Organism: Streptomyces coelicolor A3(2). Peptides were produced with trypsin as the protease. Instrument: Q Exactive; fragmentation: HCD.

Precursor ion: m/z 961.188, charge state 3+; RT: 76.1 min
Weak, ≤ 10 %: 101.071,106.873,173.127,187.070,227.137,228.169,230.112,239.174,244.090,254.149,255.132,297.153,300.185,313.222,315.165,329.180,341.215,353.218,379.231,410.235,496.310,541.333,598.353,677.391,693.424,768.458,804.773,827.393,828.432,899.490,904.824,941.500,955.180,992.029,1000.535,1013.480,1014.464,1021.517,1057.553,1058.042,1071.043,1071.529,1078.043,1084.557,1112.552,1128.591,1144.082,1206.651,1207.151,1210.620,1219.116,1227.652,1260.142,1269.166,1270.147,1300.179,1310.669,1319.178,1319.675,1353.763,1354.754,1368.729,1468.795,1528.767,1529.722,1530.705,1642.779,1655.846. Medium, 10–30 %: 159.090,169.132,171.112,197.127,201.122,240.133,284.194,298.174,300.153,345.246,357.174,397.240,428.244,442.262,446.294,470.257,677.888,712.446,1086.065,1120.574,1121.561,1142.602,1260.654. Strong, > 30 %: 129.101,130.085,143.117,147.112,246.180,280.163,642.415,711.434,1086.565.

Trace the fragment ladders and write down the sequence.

A precursor at m/z 961.188 with charge 3+ means a neutral mass of 2880.542 Da.

y series, read from the C-terminus, starting from water plus a proton (19.018):
y1 147.112: +128.094 = K
y2 246.180: +99.068 = V
y3 345.246: +99.066 = V
y4 446.294: +101.048 = T
y6 642.415: +196.121 = a gap consistent with P + V
y(n) 1353.763: +711.348 = a gap of unknown composition
y(n) 1468.795: +115.032 = D
Last y -> MH+ (whole peptide): 1412.75 = a gap of unknown composition

Reading the b ions from the N-terminus, with a proton (1.007) as the start:
b2 171.112: +170.105 = a gap consistent with A + V, or G + L/I
b3 284.194: +113.082 = L/I
b4 341.215: +57.021 = G
b5 470.257: +129.042 = E
b6 598.353: +128.096 = K
b7 711.434: +113.081 = L/I
b8 768.458: +57.024 = G
b9 899.490: +131.032 = M
b10 1000.535: +101.045 = T
b11 1128.591: +128.056 = Q
b12 1227.652: +99.061 = V
b14 1528.767: +301.115 = a gap consistent with D + W

Given the precursor mass, the b ion at 1227.652 and the y ion at 1468.795 break bonds that are 186.11 apart: W

These steps get as far as <170.105>LGEKLGMTQVWD<711.348><196.121>TVVK, leaving the gaps open. Leu and Ile weigh the same, so both are written L.

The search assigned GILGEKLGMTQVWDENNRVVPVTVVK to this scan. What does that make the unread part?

The gap of 170.105 is GI, calculated 170.106.
The gap of 711.348 is ENNRVV, calculated 711.366.
The gap of 196.121 is PV, calculated 196.121.
Whole peptide: calculated 2880.553 Da, measured 2880.542.

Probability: 99%
Labelled peaks:
y1-H2O: 129.101
y1: 147.112
y2: 246.180
y6: 642.415
y1-NH3: 130.085
internal PVT-H2O: 280.163
b7: 711.434
a2: 143.117
y19++ isotope: 1086.565
b2: 171.112
internal PVT: 298.174
y19++: 1086.065
b20++: 1120.574
y4: 446.294
y20++: 1142.602
internal VP-CO: 169.132
internal VP: 197.127
y3: 345.246
internal VT: 201.122
a5: 442.262
internal LGE: 300.153
internal VPVT: 397.240
imm(W): 159.090
b5: 470.257
y12++ isotope: 677.888
b23-NH3++: 1260.654
b3: 284.194
internal LGEK: 428.244
y12++: 677.391
b6: 598.353
b7-H2O: 693.424
y18++: 1057.553
y2-H2O: 228.169
y17++: 992.029
y16++: 941.500
y21++ isotope: 1207.151
b4: 341.215
internal PVTVV: 496.310
internal TQ: 230.112
b19++: 1071.043
internal GEK: 315.165
y3++: 173.127
b12: 1227.652
internal TQV: 329.180
b8: 768.458
b11: 1128.591
b23++: 1269.166
b9: 899.490
internal GE: 187.070
b23-H2O++: 1260.142
b18++: 1021.517
internal EN: 244.090
y21++: 1206.651
y13: 1468.795
y12: 1353.763
b12-NH3: 1210.620
b10: 1000.535
internal GEK-H2O: 297.153
a4: 313.222
b14: 1528.767
imm(Q): 101.071
precursor-H2O+++: 955.180